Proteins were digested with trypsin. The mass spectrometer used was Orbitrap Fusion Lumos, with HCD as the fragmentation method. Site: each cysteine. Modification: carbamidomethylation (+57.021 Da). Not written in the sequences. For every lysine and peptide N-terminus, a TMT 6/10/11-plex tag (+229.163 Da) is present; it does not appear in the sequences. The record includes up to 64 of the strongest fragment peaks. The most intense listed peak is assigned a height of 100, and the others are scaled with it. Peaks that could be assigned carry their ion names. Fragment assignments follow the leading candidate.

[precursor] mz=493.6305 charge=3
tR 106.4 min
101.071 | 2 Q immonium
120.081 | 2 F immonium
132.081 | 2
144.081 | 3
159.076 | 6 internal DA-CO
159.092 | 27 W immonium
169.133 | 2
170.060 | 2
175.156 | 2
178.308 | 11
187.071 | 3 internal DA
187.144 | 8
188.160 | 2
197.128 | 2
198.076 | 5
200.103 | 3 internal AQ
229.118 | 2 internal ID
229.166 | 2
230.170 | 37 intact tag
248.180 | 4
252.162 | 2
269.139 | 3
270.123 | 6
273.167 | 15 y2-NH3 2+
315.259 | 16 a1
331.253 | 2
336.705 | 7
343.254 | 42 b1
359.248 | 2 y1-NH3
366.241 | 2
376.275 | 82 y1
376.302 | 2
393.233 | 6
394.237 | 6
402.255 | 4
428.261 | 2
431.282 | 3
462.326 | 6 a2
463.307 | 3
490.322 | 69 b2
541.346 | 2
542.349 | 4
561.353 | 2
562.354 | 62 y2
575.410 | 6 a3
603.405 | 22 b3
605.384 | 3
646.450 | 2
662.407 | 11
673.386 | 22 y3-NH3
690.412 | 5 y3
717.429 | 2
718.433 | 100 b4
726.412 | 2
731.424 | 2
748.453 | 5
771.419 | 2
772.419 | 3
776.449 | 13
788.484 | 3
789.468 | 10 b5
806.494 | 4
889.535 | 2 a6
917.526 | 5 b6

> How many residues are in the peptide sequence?
It has 8 residues.

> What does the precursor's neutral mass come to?
1477.870 Da, from (m/z − 1.00728) × 3.

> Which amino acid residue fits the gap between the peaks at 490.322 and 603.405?
The gap comes to 113.083. The residue that fits is leucine or isoleucine (L/I), residue mass 113.084.

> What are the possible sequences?
IFIDAQWK, confident

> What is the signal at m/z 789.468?
m/z 789.468 is labelled b5, which refers to the first 5 residues (IFIDA), charge 1+.

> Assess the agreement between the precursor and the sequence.
Theory gives m/z 493.6306; the error is then -0.1 ppm.